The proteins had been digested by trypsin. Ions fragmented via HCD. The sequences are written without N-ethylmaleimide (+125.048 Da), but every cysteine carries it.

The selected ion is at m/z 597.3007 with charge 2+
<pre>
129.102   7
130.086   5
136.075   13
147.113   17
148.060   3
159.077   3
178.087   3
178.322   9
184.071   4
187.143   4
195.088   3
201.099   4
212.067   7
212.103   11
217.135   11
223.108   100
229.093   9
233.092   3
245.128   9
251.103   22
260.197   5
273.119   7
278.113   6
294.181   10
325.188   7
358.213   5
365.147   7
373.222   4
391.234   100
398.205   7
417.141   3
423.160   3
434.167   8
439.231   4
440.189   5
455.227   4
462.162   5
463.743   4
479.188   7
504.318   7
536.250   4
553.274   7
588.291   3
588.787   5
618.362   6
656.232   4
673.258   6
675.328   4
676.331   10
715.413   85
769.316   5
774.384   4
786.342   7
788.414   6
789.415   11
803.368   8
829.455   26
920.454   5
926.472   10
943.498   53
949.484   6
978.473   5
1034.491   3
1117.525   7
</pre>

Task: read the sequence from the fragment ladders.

With m/z 597.3007 and charge 2+, the precursor has a neutral mass of 1192.587 Da.

y ladder as read from the C-terminus, with water plus a proton (19.018) as the base:
y1 147.113: +128.095 = K
y2 294.181: +147.068 = F
y3 391.234: +97.053 = P
y4 504.318: +113.084 = L/I
y5 618.362: +114.044 = N
y6 715.413: +97.051 = P
y7 829.455: +114.042 = N
y8 943.498: +114.043 = N
Last y ion to MH+: 250.10 = possibly S + Y

Starting from a proton (1.007), the b series reads from the N-terminus:
b2 251.103: +250.096 = possibly S + Y
b3 365.147: +114.044 = N
b4 479.188: +114.041 = N
b? 803.368: +324.180 = a stretch that the mass alone does not identify
Between the last b ion and the whole peptide (MH+ - H2O): 372.22 = a stretch that the mass alone does not identify

From these steps alone: <250.096>NNPNLPFK. Read L as L or I.

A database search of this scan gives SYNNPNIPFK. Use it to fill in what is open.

The gap of 250.096 is SY, calculated 250.095.
Total: 1192.588 Da calculated, 1192.587 Da from the precursor.

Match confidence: 99%
Fragment ions:
129.102,y1-H2O
130.086,y1-NH3
136.075,Y immonium
147.113,y1
201.099,int(NN-CO)
212.103,int(NP)
217.135,int(PF-CO)
223.108,a2
229.093,int(NN)
233.092,b2-H2O
245.128,int(PF)
251.103,b2
278.113,int(YN)
294.181,y2
325.188,int(PNI)
358.213,y6++
365.147,b3
373.222,y3-H2O
391.234,y3
439.231,int(NPNI)
440.189,int(NNPN)
462.162,b4-NH3
463.743,y8-NH3++
479.188,b4
504.318,y4
588.291,parent-H2O++
588.787,parent-NH3++
618.362,y5
673.258,b6-NH3
715.413,y6
786.342,b7-NH3
803.368,b7
829.455,y7
926.472,y8-NH3
943.498,y8